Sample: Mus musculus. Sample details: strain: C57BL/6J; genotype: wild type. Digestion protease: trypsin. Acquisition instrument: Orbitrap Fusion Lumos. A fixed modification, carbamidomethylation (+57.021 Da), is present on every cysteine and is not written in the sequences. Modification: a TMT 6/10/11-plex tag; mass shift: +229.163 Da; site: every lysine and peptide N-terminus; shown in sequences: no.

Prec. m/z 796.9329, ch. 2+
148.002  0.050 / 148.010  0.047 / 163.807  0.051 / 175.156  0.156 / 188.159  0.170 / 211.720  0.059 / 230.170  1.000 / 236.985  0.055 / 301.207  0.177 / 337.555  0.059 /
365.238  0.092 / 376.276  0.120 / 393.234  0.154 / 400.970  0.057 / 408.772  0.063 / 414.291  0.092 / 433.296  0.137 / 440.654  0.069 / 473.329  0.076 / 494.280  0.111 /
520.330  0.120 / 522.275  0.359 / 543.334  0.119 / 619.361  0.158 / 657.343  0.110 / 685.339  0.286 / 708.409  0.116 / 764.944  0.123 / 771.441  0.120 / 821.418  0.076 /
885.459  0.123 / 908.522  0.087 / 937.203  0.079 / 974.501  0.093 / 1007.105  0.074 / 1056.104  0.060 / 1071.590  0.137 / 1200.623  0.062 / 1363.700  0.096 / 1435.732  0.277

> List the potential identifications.
YEYLSSTSGK
Confidence: confident
Competing matches: nothing close

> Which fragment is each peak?
230.170 is cleaved tag, 522.275 is b2, 685.339 is b3, 393.234 is b1, 1071.590 is y8, 433.296 is y2, 885.459 is b5, 520.330 is y3, 376.276 is y1, 708.409 is y5, 494.280 is a2, 657.343 is a3, 365.238 is a1, 908.522 is y7, 1200.623 is y9